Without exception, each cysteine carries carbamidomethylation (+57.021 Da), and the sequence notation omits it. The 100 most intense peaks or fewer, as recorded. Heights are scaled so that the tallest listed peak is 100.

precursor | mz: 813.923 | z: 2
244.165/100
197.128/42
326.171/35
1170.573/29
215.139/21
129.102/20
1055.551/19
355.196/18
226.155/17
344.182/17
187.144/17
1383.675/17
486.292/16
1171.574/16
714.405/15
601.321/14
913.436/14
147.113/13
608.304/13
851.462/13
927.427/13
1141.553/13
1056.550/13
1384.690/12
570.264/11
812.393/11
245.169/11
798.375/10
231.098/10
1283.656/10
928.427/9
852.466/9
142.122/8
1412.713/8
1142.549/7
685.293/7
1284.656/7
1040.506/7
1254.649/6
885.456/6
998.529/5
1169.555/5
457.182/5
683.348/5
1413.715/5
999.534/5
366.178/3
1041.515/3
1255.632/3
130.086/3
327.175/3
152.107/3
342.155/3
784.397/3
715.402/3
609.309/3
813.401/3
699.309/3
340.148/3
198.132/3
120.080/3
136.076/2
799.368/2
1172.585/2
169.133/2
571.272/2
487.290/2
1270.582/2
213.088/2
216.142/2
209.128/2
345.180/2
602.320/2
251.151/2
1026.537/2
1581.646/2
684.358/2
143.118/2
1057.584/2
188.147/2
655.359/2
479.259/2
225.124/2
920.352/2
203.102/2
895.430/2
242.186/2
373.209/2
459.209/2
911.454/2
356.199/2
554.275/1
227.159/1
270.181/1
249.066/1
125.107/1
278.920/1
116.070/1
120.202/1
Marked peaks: 147.113: y1 +K; 244.165: y2 +P; 373.209: y3 +E; 486.292: y4 +I; 601.321: y5 +D; 714.405: y6 +I; 851.462: y7 +H; 998.529: y8 +F; 1055.551: y9 +G; 1170.573: y10 +D; 1283.656: y11 +I; 1412.713: y12 +E; 215.139: b2 +LT; 344.182: b3 +E; 913.436: b8; 1026.537: b9 +I; 1141.553: b10 +D; 1254.649: b11 +I; 1383.675: b12 +E; 129.102: y1-H2O; 130.086: y1-NH3; 226.155: y2-H2O; 355.196: y3-H2O; 197.128: b2-H2O; 326.171: b3-H2O; 554.275: b5-H2O; 895.430: b8-H2O; 683.348: b12-H2O^2+; 187.144: a2; 885.456: a8; 203.102: internal-TE-CO; 213.088: internal-TE-H2O; 231.098: internal-TE; 251.151: internal-HI; 342.155: internal-GFH; 366.178: internal-HID; 457.182: internal-DGFH; 459.209: internal-TEID; 479.259: internal-HIDI; 120.080: Imm-F; 188.147: a2 13C; 198.132: b2-H2O 13C; 216.142: b2 13C; 227.159: y2-H2O 13C; 245.169: y2 13C; 327.175: b3-H2O 13C; 345.180: b3 13C; 356.199: y3-H2O 13C; 487.290: y4 13C; 602.320: y5 13C; 715.402: y6 13C; 852.466: y7 13C; 999.534: y8 13C; 1056.550: y9 13C; 1142.549: b10 13C; 1171.574: y10 13C; 1172.585: y10 13C2; 1255.632: b11 13C; 1284.656: y11 13C; 1384.690: b12 13C; 1413.715: y12 13C
First choice: LTEIDGFHIDIEPK
Match probability: 99%
Modified residues: none; Share of listed intensity explained: 81%; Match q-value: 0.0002; Measured neutral mass: 1625.831 Da; Residues the ladder does not order: L1-T2

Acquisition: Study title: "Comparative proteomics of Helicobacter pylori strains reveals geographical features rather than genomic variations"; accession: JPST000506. Conditions of this sample: organism: Helicobacter pylori. Peptides were produced with trypsin as the protease.